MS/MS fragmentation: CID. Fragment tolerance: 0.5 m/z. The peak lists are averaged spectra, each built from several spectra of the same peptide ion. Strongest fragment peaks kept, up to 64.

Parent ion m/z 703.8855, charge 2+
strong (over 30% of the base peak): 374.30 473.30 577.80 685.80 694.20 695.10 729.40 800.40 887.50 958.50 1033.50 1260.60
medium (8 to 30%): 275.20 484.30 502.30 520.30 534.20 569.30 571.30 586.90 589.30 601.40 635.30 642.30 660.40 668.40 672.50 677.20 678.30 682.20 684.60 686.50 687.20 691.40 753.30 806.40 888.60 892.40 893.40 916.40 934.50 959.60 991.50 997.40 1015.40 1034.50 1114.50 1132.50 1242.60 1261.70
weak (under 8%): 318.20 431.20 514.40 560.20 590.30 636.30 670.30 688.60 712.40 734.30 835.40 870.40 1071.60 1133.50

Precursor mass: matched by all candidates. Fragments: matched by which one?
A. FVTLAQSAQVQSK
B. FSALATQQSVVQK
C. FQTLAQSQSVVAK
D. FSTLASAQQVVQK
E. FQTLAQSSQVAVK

FSTLASAQQVVQK, candidate D.

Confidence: 99%
Identified fragments:
275.20: y2
318.20: b3-H2O
374.30: y3
431.20: b4-H2O
473.30: y4
502.30: b5-H2O
520.30: b5
586.90: y11++
589.30: b6-H2O
601.40: y5
660.40: b7-H2O
678.30: b7
695.10: p-H2O++
712.40: y6-NH3
729.40: y6
800.40: y7
806.40: b8
870.40: y8-NH3
887.50: y8
888.60: y8 iso1
916.40: b9-H2O
934.50: b9
958.50: y9
959.60: y9 iso1
1015.40: b10-H2O
1033.50: b10
1034.50: b10 iso1
1071.60: y10
1114.50: b11-H2O
1132.50: b11
1133.50: b11 iso1
1242.60: b12-H2O or y12-NH3
1260.60: b12
1261.70: b12 iso1